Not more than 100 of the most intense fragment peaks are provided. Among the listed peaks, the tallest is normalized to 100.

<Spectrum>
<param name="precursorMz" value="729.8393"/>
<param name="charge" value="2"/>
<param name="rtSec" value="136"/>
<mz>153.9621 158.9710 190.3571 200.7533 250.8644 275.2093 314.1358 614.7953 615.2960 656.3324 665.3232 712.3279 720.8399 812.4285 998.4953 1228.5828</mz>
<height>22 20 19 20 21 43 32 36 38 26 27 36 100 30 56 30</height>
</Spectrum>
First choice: ETTEGEGVHEDKK
Estimated probability: 0.99
Could also be: none
Formula: C59H95N17O26
Monoisotopic mass: 1457.6634 Da
Precursor error: +0.4 ppm
Explained intensity: 75%
Bonds covered: 6 of 12
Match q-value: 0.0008
Precursor neutral mass: 1457.664 Da
Residues the ladder does not order: T3-E4, G5-E6, G7-V8, H9-D11
Explained peaks: 275.2093 (y2) | 314.1358 (b3-H2O) | 614.7953 (y11 2+) | 615.2960 (y11 2+ M+1) | 656.3324 (y5) | 665.3232 (y12 2+) | 720.8399 (parent-H2O 2+) | 812.4285 (y7) | 998.4953 (y9) | 1228.5828 (y11)

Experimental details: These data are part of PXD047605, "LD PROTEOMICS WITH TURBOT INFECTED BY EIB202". Species of origin: Scophthalmus maximus. Experimental condition: material: liver lipid droplets; time: 48 hours post-injection; treatment: PBS injection (control). Cleavage enzyme: trypsin. The peptide ions were fragmented by HCD; the mass spectrometer was Q Exactive HF.